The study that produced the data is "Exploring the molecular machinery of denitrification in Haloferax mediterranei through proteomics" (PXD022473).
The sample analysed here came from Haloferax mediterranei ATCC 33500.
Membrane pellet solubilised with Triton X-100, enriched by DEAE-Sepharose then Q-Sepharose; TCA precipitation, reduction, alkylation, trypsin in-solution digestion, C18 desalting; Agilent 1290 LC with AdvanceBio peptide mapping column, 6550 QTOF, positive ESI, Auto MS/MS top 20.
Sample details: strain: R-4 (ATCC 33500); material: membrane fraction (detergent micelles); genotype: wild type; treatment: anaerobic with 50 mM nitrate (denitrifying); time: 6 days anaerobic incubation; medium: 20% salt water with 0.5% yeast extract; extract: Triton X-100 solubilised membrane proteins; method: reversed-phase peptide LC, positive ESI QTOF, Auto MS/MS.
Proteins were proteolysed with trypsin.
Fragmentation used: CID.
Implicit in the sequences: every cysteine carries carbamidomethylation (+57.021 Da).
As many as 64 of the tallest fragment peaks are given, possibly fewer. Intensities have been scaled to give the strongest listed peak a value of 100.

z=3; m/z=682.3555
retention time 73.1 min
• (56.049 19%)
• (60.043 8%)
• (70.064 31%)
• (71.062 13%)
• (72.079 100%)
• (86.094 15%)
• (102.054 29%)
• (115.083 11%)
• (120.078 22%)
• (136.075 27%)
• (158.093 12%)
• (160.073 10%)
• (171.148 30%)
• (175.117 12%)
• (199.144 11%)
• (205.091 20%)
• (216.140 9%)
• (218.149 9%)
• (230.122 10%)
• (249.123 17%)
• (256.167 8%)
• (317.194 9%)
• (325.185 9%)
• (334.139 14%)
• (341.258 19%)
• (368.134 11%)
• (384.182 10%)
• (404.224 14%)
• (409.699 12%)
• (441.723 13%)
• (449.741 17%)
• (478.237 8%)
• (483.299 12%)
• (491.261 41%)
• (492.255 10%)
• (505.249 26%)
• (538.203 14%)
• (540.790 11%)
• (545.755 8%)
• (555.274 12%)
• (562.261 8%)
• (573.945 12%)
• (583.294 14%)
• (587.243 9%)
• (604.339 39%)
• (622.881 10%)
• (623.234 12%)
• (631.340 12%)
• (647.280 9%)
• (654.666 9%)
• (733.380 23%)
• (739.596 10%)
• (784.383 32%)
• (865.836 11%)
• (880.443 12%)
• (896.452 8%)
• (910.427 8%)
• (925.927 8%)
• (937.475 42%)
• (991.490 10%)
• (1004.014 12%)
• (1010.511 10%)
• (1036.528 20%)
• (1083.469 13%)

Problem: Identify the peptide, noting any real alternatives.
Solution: VVGIGENDPQVGFELSSAAR, 99%

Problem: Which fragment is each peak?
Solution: {"70.06": "imm P", "72.08": "imm V", "86.09": "imm L/I", "102.05": "imm E", "120.08": "imm F", "158.09": "y1-NH3+", "171.15": "a2+", "175.12": "y1+", "199.14": "b2+", "256.17": "b3+", "317.19": "y3+", "325.19": "internal PQV", "334.14": "internal GFE", "404.22": "y4+", "491.26": "y5+", "604.34": "y6+", "631.34": "y12++", "733.38": "y7+", "784.38": "b8+", "880.44": "y8+", "937.48": "y9+", "991.49": "b10-H2O+", "1036.53": "y10+"}

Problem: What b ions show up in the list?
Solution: b2, b3 and b8.

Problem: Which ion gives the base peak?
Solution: The signal at m/z 72.079 corresponds to imm V, namely the immonium ion of valine.

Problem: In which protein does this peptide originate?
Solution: NADPH:quinone reductase (adh11, I3R7E7), residues 236 to 255.